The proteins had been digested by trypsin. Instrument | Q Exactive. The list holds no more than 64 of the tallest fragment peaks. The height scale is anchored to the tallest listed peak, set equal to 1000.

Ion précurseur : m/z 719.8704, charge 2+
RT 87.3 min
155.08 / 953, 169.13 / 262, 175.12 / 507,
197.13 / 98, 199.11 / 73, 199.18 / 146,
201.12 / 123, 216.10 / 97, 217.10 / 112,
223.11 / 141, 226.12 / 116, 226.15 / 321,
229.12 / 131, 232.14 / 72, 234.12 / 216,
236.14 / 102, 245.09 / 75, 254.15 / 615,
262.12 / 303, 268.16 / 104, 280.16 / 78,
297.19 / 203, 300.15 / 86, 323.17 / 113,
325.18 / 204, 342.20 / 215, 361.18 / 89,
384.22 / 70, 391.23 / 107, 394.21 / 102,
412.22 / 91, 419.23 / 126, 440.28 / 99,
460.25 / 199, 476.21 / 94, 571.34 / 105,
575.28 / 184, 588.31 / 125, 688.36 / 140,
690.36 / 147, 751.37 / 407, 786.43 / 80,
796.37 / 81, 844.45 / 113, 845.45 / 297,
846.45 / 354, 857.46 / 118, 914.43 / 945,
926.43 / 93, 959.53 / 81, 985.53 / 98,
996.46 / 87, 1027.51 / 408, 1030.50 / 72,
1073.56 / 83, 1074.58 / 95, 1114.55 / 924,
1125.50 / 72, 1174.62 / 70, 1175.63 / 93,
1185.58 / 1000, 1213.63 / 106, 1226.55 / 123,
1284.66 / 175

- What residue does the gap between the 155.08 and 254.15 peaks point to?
  The gap equals 99.07 and corresponds to valine (V), which has a residue mass of 99.07.

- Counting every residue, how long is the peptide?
  A total of 13 residues.

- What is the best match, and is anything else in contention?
  - GPVASIYYQGLDR 99%

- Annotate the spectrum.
  155.08 (b(2)); 169.13 (int. PV-CO); 175.12 (y(1)); 197.13 (int. PV); 201.12 (int. SI); 226.15 (a(3)); 229.12 (int. LD); 236.14 (b(3)-H2O); 254.15 (b(3)); 268.16 (int. PVA); 297.19 (a(4)); 325.18 (b(4)); 384.22 (a(5)); 394.21 (b(5)-H2O); 412.22 (b(5)); 460.25 (y(4)); 588.31 (y(5)); 688.36 (b(7)); 751.37 (y(6)); 914.43 (y(7)); 1027.51 (y(8)); 1114.55 (y(9)); 1185.58 (y(10)); 1284.66 (y(11))